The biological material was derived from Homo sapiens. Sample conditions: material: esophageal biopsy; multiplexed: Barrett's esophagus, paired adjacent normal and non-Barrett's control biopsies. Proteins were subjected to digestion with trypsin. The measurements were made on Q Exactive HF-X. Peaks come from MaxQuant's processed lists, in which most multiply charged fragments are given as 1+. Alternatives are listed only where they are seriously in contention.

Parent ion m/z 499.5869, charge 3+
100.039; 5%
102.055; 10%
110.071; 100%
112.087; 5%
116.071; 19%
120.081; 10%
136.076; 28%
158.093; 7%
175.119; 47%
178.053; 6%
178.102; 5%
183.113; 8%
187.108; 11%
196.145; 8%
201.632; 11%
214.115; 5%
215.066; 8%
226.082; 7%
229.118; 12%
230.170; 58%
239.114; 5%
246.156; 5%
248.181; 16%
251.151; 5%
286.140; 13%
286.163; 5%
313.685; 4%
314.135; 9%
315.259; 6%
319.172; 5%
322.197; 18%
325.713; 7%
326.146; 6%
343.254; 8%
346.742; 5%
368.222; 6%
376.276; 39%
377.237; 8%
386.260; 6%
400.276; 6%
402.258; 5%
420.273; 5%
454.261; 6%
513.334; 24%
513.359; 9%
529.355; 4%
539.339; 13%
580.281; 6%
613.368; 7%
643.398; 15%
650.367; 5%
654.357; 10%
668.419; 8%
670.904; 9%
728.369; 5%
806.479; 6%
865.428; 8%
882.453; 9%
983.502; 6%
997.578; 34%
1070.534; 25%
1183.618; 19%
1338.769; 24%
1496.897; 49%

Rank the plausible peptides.
(+42.01)-GDVLSTHLDDARR
ID confidence: high, 99%
Alternatives: none in contention

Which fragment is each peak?
110.071: immonium H, 175.119: y1, 1070.534: y9, 1183.618: y10, 286.140: a3, 201.632: y3++, 882.453: y7, 314.135: b3, 215.066: b2, 158.093: y1-NH3, 983.502: y8, 326.146: internal STH, 100.039: b1, 402.258: y3, 112.087: immonium R-NH3, 728.369: y6-NH3

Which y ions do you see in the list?
y1, y3, y7, y8, y9 and y10.

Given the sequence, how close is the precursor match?
Calculation gives m/z 499.5866, hence an error of +0.6 ppm.

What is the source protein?
Protein Niban 2 (NIBAN2, Q96TA1), residues 2 to 14.

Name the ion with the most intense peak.
For m/z 110.071, the assignment is immonium H: the immonium ion of histidine.